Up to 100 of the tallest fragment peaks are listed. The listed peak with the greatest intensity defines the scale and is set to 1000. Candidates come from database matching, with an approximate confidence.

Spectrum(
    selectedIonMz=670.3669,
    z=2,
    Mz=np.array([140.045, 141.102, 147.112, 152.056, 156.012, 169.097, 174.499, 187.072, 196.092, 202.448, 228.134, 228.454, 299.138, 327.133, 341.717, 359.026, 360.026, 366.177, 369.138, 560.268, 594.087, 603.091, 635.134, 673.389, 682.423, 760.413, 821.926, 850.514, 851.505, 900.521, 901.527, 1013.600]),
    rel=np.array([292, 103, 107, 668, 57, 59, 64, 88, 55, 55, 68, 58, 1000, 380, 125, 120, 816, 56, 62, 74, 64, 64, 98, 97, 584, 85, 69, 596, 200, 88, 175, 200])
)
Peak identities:
ion	m/z
y1 +K	147.112
y6	673.389
y8 +NL	900.521
y9 +L	1013.600
b2 +YY	327.133
a2	299.138
What it could be: {"YYLNLADQLVK": "strong"}
Modifications: none
Molecular formula: C63H98N14O18
Matched intensity: 28%
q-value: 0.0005
Source protein: Pyruvate carboxylase 1 (pyc-1, O17732)
Residues: 718-728
Species: Caenorhabditis elegans
Neutral mass: 1338.719 Da
Residues whose order the peaks leave open: N4-L5, A6-V10

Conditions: Taxonomy: Caenorhabditis elegans. Proteins were proteolysed with trypsin. Which instrument? Q Exactive. Multiply charged fragments may be listed at their singly charged m/z, since the data were charge-deconvoluted.